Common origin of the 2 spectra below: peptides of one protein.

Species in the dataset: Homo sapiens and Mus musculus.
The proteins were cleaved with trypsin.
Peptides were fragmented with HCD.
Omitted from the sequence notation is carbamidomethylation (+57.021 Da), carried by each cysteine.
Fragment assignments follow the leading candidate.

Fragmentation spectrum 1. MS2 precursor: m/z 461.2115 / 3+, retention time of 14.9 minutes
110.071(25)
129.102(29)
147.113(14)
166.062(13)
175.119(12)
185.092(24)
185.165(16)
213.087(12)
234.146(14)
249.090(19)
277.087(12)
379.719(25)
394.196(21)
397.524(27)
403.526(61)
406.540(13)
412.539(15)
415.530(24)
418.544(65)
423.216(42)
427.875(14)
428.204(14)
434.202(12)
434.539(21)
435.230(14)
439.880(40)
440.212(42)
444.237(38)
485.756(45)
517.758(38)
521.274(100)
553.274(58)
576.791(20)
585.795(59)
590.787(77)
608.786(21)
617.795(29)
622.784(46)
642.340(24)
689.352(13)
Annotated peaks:
- y1, 175.12
- b2-CH4SO, 213.09
- a2, 249.09
- b2, 277.09
- y6 2+, 379.72
- y7-H2O 2+, 435.23
- p-CH4SO 3+, 439.88
- p-CH4SO 3+ iso1, 440.21
- y7 2+, 444.24
- y8-CH4SO 2+, 485.76
- y8 2+, 517.76
- y9-CH4SO 2+, 521.27
- y9 2+, 553.27
- y10-CH4SO 2+, 585.80
- y10-H2O 2+, 608.79
- y10 2+, 617.80
First choice: M(ox)EAM(ox)EQERIGR
Match confidence: secure, 99%

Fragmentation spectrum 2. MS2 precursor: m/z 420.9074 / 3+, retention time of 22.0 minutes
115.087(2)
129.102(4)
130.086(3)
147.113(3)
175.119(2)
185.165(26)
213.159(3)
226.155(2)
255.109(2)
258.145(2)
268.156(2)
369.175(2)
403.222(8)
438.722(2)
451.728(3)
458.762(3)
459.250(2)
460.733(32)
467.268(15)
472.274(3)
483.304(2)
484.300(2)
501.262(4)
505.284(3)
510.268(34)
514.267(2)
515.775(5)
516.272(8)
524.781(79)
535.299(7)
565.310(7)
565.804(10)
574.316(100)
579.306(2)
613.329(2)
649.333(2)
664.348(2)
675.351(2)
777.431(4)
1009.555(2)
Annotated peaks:
- y1-H2O, 129.10
- y1-NH3, 130.09
- y1, 147.11
- a2, 185.17
- b2, 213.16
- y4 2+, 268.16
- y7 2+, 467.27
- y8-H2O 2+, 515.78
- y8-NH3 2+, 516.27
- y8 2+, 524.78
- y4, 535.30
- y9-H2O 2+, 565.31
- y9-NH3 2+, 565.80
- y9 2+, 574.32
- y5, 664.35
- y6, 777.43
First choice: LVDRLETMRK
Match confidence: secure, 99%

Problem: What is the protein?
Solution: Rabphilin-3A (Rph3a, P47708, Mus musculus).

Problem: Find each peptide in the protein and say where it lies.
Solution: MEAMEQERIGR (64-74), LVDRLETMRK (75-84).

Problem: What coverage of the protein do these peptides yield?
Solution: Coverage = 21/681 residues = 3%.